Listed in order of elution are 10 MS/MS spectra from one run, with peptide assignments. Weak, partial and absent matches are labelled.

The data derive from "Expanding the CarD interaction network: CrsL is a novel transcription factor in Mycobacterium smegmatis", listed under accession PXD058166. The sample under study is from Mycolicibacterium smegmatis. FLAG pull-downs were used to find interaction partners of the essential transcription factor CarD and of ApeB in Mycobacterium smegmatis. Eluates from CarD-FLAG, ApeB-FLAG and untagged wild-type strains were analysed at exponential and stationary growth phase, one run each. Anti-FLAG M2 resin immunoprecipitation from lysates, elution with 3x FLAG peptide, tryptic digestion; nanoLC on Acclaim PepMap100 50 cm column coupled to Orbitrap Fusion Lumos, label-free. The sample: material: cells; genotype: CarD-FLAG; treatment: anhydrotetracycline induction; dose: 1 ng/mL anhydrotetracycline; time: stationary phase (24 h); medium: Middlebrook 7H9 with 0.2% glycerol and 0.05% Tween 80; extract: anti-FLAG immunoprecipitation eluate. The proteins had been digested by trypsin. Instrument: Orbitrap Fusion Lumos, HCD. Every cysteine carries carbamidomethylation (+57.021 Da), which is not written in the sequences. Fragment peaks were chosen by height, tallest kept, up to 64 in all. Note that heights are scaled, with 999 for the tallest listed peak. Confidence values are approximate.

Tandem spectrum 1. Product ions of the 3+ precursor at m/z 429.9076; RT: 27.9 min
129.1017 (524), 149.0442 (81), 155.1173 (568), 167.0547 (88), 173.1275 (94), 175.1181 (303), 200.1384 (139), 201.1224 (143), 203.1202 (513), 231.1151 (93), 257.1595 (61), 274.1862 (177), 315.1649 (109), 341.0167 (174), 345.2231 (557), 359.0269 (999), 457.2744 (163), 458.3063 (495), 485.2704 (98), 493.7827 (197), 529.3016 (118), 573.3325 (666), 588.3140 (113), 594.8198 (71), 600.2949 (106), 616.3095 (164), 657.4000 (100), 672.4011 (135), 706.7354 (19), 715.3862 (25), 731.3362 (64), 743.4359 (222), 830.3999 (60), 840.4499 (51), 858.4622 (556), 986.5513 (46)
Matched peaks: 175.1181 y1 +R, 274.1862 y2 +V, 345.2231 y3 +A, 458.3063 y4 +L, 573.3325 y5 +D, 672.4011 y6 +V, 743.4359 y7 +A, 858.4622 y8 +D, 986.5513 y9 +K, 493.7827 y9(2+), 529.3016 y10(2+) +A, 594.8198 y11(2+) +M, 231.1151 b2 +VM, 616.3095 b6, 830.3999 b8 +VD, 257.1595 y2-17, 840.4499 y8-18, 485.2704 y9-17(2+), 203.1202 a2, 588.3140 a6, 200.1384 int AK, 315.1649 int AKD
Top candidate: VMAKDAVDLAVR
Assignment confidence: confident, 99%
Chemical formula: C55H98N16O17S; Intensity explained: 61%; Bond coverage: 11 of 11; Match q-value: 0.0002

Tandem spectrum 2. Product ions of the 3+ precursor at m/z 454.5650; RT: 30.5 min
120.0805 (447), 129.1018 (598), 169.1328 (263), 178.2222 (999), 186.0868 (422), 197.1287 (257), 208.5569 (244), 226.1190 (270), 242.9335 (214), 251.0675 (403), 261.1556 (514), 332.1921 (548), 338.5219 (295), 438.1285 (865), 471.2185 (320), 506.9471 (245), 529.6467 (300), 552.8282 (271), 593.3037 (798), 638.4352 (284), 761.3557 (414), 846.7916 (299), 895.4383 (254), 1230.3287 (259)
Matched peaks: 261.1556 y3 +GGK, 332.1921 y4 +A, 593.3037 y6 +NF, 471.2185 b6, 129.1018 y1-18, 761.3557 y8-17, 186.0868 int AGG, 120.0805 immonium F
Top candidate: IGDAGGLGQNFAGGK
Assignment confidence: probable, 90%
Chemical formula: C58H92N18O20; Intensity explained: 42%; Bond coverage: 4 of 14; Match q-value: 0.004

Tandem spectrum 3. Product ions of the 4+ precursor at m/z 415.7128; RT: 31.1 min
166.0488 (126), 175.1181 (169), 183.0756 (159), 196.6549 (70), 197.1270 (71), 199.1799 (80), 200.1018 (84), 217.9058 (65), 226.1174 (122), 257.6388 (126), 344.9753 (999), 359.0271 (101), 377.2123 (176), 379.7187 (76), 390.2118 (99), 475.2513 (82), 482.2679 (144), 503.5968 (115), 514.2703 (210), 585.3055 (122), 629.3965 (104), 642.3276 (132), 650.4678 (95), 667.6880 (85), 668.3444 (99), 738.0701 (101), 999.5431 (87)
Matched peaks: 175.1181 y1 +R, 377.2123 y3 +TT, 514.2703 y4 +H, 257.6388 y4(2+), 585.3055 y5 +A, 200.1018 b2 +AQ, 183.0756 b2-17
Top candidate: AQIDKLM(+15.99)QMAHTTR
Assignment confidence: possible, 60%
Lower-ranked matches: AQIDKLMQM(+15.99)AHTTR [unlikely, 30%]

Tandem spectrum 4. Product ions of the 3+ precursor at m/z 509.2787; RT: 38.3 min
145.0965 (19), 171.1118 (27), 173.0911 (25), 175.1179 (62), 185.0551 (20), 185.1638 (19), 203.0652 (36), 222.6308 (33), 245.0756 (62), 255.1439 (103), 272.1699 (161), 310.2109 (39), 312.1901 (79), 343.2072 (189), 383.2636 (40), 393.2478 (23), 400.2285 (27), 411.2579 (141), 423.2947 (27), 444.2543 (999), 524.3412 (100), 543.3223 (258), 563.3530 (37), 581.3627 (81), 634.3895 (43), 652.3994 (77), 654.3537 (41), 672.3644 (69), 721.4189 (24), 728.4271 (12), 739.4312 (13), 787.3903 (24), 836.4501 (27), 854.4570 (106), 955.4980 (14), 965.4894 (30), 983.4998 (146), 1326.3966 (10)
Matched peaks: 175.1179 y1 +R, 272.1699 y2 +P, 343.2072 y3 +A, 444.2543 y4 +T, 222.6308 y4(2+), 543.3223 y5 +V, 672.3644 y6 +E, 787.3903 y7 +D, 312.1901 b3 +TPL, 411.2579 b4 +V, 524.3412 b5 +I, 581.3627 b6 +G, 652.3994 b7 +A, 739.4312 b8 +S, 854.4570 b9 +D, 983.4998 b10 +E, 255.1439 y2-17, 654.3537 y6-18, 393.2478 b4-18, 563.3530 b6-18, 634.3895 b7-18, 721.4189 b8-18, 836.4501 b9-18, 965.4894 b10-18, 171.1118 a2, 383.2636 a4, 955.4980 a10, 145.0965 int TA-28, 173.0911 int TA, 185.0551 int SD-18, 203.0652 int SD, 245.0756 int DE, 310.2109 int PLV, 423.2947 int PLVI
Top candidate: TPLVIGASDEVTAPR
Assignment confidence: confident, 99%
Chemical formula: C66H112N18O23; Intensity explained: 98%; Bond coverage: 12 of 14; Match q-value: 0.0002

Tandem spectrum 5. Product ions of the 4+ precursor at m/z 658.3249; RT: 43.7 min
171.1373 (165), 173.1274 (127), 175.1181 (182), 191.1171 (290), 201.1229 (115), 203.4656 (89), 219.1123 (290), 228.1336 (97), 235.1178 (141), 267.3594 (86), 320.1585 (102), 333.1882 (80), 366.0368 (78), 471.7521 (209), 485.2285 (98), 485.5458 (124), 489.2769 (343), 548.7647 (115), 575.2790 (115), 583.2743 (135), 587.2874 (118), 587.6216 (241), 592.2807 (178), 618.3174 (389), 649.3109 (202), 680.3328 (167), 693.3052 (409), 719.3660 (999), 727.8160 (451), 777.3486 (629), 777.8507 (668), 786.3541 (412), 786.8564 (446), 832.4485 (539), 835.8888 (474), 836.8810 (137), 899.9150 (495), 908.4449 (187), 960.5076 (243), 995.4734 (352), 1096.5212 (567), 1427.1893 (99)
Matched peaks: 175.1181 y1 +R, 489.2769 y4 +NTV, 618.3174 y5 +E, 719.3660 y6 +T, 832.4485 y7 +L, 960.5076 y8 +Q, 693.3052 b13(2+), 786.3541 b15(2+) +SV, 835.8888 b16(2+) +V, 899.9150 b17(2+) +Q, 471.7521 y8-18(2+), 727.8160 b14-18(2+), 777.3486 b15-18(2+), 173.1274 int TV-28, 201.1229 int TV, 228.1336 int VQ, 777.8507 b15-18(2+) 13C, 786.8564 b15(2+) 13C
Top candidate: KTGEDNDAAHFQASVVQLTENTVR
Assignment confidence: probable, 90%
Chemical formula: C110H176N34O41; Intensity explained: 63%; Bond coverage: 8 of 23; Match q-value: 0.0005
Probable second peptide in the scan: FATSDLNDLYR (2+), giving 219.1123 b2, 320.1585 b3, 680.3328 y5, 908.4449 y7, 995.4734 y8, 1096.5212 y9

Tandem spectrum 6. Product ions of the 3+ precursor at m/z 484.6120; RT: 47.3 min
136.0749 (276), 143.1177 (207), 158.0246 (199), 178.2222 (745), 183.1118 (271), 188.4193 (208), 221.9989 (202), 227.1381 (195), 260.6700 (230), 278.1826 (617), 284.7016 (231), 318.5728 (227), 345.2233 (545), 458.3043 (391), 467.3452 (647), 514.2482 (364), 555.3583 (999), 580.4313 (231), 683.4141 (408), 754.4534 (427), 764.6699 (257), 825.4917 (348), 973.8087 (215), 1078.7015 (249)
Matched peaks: 345.2233 y3 +GLR, 458.3043 y4 +L, 555.3583 y5 +P, 278.1826 y5(2+), 683.4141 y7 +GA, 754.4534 y8 +A, 825.4917 y9 +A, 514.2482 b5
Top candidate: VGEEVIAAGAPLGLR
Assignment confidence: confident, 99%
Chemical formula: C64H110N18O20; Intensity explained: 47%; Bond coverage: 7 of 14; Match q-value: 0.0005

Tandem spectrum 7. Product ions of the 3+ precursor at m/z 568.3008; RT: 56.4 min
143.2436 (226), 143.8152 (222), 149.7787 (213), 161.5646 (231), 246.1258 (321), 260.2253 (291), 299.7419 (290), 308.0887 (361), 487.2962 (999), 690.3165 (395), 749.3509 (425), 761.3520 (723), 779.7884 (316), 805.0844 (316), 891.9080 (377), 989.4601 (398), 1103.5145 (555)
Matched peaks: 487.2962 y5, 690.3165 b6, 761.3520 b7 +A, 989.4601 b9 +LD, 1103.5145 b10 +N
Top candidate: RGEFEAALDNLGAALR
Assignment confidence: probable, 90%
Chemical formula: C73H119N23O24; Intensity explained: 46%; Bond coverage: 5 of 15; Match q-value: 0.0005

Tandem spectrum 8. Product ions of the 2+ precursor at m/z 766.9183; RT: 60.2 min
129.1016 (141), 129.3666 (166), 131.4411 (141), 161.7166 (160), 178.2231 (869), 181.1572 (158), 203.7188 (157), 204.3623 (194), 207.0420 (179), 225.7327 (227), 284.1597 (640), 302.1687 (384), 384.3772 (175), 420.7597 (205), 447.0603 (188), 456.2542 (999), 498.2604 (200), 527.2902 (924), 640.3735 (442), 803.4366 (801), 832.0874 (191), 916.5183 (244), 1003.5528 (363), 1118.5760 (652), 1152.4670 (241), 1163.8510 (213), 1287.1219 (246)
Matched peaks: 456.2542 y4, 527.2902 y5 +A, 640.3735 y6 +L, 803.4366 y7 +Y, 916.5183 y8 +L, 1003.5528 y9 +S, 1118.5760 y10 +D, 302.1687 b3 +TSL, 284.1597 b3-18
Top candidate: TSLLDSLYLAPSPR
Assignment confidence: confident, 99%
Chemical formula: C69H113N17O22; Intensity explained: 57%; Bond coverage: 8 of 13; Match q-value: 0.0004

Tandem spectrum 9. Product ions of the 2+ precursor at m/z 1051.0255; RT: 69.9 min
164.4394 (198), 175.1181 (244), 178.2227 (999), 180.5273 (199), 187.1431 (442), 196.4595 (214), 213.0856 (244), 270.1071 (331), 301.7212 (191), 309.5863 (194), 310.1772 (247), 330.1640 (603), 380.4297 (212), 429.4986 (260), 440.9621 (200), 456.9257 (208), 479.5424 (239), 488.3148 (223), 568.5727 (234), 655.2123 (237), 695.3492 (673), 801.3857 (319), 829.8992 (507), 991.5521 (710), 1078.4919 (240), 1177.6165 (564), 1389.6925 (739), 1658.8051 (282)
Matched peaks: 175.1181 y1 +R, 488.3148 y4 +TLV, 991.5521 y9, 1177.6165 y11 +GE, 1389.6925 y13 +PD, 695.3492 y13(2+), 801.3857 y15(2+) +PD, 1658.8051 y16 +G, 829.8992 y16(2+), 330.1640 b3 +TID, 187.1431 a2, 213.0856 int PD, 270.1071 int GPD
Top candidate: TIDLGPDPDGEGDLFATLVR
Assignment confidence: probable, 90%
Chemical formula: C92H145N23O33; Intensity explained: 59%; Bond coverage: 8 of 19; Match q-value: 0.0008

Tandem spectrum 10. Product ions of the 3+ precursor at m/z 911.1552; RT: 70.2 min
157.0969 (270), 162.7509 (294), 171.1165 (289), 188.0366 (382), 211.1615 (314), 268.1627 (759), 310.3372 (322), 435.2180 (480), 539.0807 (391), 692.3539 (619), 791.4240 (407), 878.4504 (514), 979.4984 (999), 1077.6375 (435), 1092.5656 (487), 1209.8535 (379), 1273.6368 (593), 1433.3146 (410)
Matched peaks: 435.2180 y5, 692.3539 y8 +TGV, 791.4240 y9 +V, 878.4504 y10 +S, 979.4984 y11 +T, 1273.6368 b11, 157.0969 int GV, 268.1627 int PLG
Top candidate: ENNLKEIDVAFPLGVLTSVTGVSGSGK
Assignment confidence: possible, 60%
Lower-ranked matches: something else [possible, 40%]